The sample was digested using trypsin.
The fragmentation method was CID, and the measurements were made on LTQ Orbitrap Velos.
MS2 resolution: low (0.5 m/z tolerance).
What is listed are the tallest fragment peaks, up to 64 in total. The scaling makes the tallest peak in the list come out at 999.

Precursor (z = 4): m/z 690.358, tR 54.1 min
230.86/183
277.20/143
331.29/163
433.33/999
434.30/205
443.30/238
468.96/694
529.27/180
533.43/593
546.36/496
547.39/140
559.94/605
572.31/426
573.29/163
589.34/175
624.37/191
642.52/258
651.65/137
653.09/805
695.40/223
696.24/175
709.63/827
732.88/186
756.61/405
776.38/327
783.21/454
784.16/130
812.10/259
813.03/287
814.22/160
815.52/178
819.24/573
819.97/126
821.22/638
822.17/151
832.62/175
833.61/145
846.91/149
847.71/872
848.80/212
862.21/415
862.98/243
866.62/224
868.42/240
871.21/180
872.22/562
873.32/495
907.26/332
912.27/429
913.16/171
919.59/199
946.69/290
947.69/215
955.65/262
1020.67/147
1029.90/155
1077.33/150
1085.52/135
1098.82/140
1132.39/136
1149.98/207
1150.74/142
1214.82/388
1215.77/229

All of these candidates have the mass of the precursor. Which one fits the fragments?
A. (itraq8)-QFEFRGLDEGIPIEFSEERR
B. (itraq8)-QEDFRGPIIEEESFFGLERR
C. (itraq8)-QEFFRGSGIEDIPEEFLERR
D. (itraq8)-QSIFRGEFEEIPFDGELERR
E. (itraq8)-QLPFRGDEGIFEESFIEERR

Best fit: E
Count of matched b and y ions: 12 for A, 13 for B, 12 for C, 16 for D and 24 for E.

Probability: 99%
Marked peaks: 331.29 y2 +RR; 230.86 y3++ +E; 589.34 y4 +E; 468.96 y7++ +SFI; 533.43 y8++ +E; 756.61 y12++; 821.22 y13++ +E; 907.26 y15++ +GD; 776.38 y19+++; 433.33 b1 +(itraq8)-Q; 546.36 b2 +L; 559.94 b7++; 624.37 b8++ +E; 653.09 b9++ +G; 709.63 b10++ +I; 783.21 b11++ +F; 847.71 b12++ +E; 912.27 b13++ +E; 955.65 b14++ +S; 1085.52 b16++ +FI; 1149.98 b17++ +E; 1214.82 b18++ +E; 862.21 b19+++ +R; 443.30 y3-NH3; 919.59 y7-NH3; 812.10 y13-H2O++; 946.69 b5 or b14-H2O++; 434.30 b1 13C; 547.39 b2 13C